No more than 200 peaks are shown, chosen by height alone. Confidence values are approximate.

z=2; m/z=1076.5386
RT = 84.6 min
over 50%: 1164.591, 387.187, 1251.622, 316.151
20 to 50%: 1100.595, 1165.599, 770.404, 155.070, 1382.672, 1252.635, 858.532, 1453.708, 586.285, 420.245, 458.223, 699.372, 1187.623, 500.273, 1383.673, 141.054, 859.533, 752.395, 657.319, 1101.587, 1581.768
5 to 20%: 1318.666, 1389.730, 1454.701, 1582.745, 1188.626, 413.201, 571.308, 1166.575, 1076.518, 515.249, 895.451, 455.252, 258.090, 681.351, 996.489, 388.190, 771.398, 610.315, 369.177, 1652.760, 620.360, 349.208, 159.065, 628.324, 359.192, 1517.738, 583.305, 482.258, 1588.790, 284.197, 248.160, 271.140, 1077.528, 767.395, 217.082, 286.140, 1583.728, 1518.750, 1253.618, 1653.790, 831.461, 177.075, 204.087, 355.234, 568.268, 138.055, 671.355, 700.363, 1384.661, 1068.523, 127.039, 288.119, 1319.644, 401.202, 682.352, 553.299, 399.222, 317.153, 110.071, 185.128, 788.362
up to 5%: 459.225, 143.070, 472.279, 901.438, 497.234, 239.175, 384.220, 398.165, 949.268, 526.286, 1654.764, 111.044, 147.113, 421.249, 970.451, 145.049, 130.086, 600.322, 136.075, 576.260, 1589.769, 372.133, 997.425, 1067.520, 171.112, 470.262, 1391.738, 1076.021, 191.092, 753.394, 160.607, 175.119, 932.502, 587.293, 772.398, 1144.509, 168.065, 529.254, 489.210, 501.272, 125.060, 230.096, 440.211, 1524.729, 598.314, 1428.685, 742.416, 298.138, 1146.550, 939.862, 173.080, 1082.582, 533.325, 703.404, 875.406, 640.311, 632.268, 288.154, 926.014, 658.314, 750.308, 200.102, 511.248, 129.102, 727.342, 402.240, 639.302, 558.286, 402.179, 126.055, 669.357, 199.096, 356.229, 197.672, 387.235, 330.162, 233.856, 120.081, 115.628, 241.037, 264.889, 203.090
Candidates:
  TDVAIAGAAMSPATGAM(+15.99)SIATTK (near certain)
Formula: C89H154N24O33S2 | Calculated monoisotopic mass: 2151.0552 Da | Precursor error: +3.5 ppm | Intensity explained: 59% | Measured neutral mass: 2151.063 Da | Order not fixed by the main ion series: T1-D2, P12-A13, G15-A16
Identified fragments:
ion	m/z
y1-H2O	129.10
y1-NH3	130.09
y1	147.11
VA internal	171.11
AI internal	185.13
AGA internal	200.10
b2	217.08
y2	248.16
AGAA internal	271.14
VAI internal	284.20
DVA internal	286.14
a3	288.15
b3-H2O	298.14
b3	316.15
b3 iso1	317.15
y3	349.21
VAIA internal	355.23
a4	359.19
b4-H2O	369.18
b4	387.19
b4 iso1	388.19
DVAI internal	399.22
y4-H2O	402.24
y4	420.25
y4 iso1	421.25
a5	472.28
b5-H2O	482.26
b5	500.27
b5 iso1	501.27
y5	533.33
b6-H2O	553.30
b6	571.31
b7-H2O	610.32
y6	620.36
b7	628.32
b8-H2O	681.35
b8-H2O iso1	682.35
b8	699.37
b9-H2O	752.40
b9-H2O iso1	753.39
y7	767.40
b9	770.40
y9-CH4SO	831.46
y9	895.45
b10	901.44
y10-CH4SO	932.50
y10	996.49
y12-CH4SO	1100.60
y12	1164.59
y12 iso1	1165.60
y13-CH4SO	1187.62
y13-CH4SO iso1	1188.63
y13	1251.62
y13 iso1	1252.64
y14-CH4SO	1318.67
y14	1382.67
y14 iso1	1383.67
y15	1453.71
y15 iso1	1454.70
y16	1524.73
y17	1581.77
y18-CH4SO	1588.79

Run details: Organism of origin: Homo sapiens. Conditions of this sample: material: ejaculated spermatozoa. Enzyme used for proteolysis: trypsin. Fragmentation: HCD.